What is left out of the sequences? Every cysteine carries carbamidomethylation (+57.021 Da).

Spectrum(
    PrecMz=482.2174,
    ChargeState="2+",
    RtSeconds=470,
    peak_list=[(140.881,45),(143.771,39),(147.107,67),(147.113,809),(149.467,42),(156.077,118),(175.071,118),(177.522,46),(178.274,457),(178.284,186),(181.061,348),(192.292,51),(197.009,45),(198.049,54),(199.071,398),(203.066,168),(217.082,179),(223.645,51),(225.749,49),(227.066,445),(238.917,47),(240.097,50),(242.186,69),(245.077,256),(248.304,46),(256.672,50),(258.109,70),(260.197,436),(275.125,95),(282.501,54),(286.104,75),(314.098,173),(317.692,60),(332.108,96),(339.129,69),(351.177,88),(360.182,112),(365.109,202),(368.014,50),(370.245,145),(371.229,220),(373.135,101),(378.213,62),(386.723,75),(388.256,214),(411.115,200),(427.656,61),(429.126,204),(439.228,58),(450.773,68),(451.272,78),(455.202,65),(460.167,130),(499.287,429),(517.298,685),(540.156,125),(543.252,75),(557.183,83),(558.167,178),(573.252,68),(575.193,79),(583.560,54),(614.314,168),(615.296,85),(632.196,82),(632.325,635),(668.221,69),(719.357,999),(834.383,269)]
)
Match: EDSDEQIK (prob. 0.99)
Mods: none | Elemental formula: C38H62N10O19 | Calculated monoisotopic mass: 962.4193 Da | Precursor error: +1.0 ppm | Bonds covered: 7 of 7 | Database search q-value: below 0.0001 | Order not shown by the fragments: none
Ion assignments:
mz,ion
147.113,y1
175.071,internal-DS-CO
203.066,internal-DS
217.082,a2
227.066,b2-H2O
240.097,internal-EQ-H2O
242.186,y2-H2O
245.077,b2
258.109,internal-EQ
260.197,y2
314.098,b3-H2O
332.108,b3
351.177,y6-H2O++
360.182,y6++
370.245,y3-H2O
371.229,y3-NH3
373.135,internal-DEQ
388.256,y3
429.126,b4-H2O
460.167,internal-SDEQ
499.287,y4-H2O
517.298,y4
558.167,b5-H2O
614.314,y5-H2O
615.296,y5-NH3
632.325,y5
719.357,y6
834.383,y7

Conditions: The study covers Homo sapiens and Mus musculus. Sample details: genotype: JMJD5 catalytically dead mutant. Digestion: trypsin. Acquisition: HCD on Orbitrap Fusion Lumos.